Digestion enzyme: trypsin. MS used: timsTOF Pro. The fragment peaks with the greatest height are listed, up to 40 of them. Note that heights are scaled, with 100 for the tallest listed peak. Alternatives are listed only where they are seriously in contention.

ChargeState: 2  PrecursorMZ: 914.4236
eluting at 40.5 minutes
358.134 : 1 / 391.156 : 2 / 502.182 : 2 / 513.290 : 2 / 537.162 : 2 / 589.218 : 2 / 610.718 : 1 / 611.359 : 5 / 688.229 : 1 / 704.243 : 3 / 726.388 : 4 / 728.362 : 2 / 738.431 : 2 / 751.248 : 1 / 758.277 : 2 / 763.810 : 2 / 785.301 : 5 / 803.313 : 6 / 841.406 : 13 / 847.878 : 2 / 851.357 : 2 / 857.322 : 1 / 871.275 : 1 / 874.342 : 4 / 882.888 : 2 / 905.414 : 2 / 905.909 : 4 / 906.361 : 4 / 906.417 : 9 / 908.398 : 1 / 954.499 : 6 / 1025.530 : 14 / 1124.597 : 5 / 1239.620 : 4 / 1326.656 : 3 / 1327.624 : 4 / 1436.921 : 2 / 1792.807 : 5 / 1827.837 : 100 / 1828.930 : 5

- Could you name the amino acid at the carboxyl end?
  R, that is, arginine.

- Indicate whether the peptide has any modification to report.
  No, none.

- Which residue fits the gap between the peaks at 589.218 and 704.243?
  Gap 115.025: aspartate (D), residue mass 115.027.

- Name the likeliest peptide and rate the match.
  GSNDQSDVAIDDVSLHR (near certain)

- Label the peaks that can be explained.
  611.359,y5
726.388,y6 +D
841.406,y7 +D
954.499,y8 +I
1025.530,y9 +A
1124.597,y10 +V
1239.620,y11 +D
1326.656,y12 +S
502.182,b5
589.218,b6 +S
704.243,b7 +D
803.313,b8 +V
874.342,b9 +A
785.301,b8-18
857.322,b9-17
905.414,p-18(2+)
905.909,p-17(2+)
1827.837,p
358.134,int(NDQ)

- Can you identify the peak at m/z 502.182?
  m/z 502.182: b5, the first 5 residues (GSNDQ), charge 1+.

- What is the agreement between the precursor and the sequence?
  Calculation gives m/z 914.4270, hence an error of -3.7 ppm.

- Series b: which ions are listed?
  b5, b6, b7, b8 and b9.